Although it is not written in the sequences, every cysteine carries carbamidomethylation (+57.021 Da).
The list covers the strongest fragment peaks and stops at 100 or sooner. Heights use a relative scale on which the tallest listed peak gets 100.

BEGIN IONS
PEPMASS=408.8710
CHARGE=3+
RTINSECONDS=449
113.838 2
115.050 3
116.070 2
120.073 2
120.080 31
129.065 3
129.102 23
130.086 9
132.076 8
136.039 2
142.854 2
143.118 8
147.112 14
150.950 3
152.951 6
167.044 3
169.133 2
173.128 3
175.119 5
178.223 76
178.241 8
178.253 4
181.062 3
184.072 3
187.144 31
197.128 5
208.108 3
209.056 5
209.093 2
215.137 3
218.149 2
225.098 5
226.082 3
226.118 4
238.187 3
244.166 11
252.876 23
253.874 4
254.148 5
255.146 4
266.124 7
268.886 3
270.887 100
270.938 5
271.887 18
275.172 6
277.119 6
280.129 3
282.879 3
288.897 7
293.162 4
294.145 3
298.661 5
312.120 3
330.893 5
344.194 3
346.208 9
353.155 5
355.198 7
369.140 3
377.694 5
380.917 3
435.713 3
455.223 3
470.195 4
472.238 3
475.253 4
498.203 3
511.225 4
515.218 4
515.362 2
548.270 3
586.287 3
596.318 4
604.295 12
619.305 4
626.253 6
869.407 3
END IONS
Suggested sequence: NQIDGTSHQPK
P(correct): 0.80
Close rivals: none of these, probability 0.20
Ions assigned:
129.102 y1-H2O
147.112 y1
244.166 y2
130.086 y1-NH3
355.198 y3-NH3
377.694 y7++
225.098 b2-H2O
298.661 y5++
596.318 y5
255.146 y4++
869.407 y8
226.082 b2-NH3

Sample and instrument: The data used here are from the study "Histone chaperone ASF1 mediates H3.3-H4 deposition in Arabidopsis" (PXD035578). Species: Arabidopsis thaliana. Sample details: strain: Col-0; method: IP-MS, 140 min gradient, Orbitrap. The proteins were cleaved with trypsin. The technique used to fragment the peptides was HCD.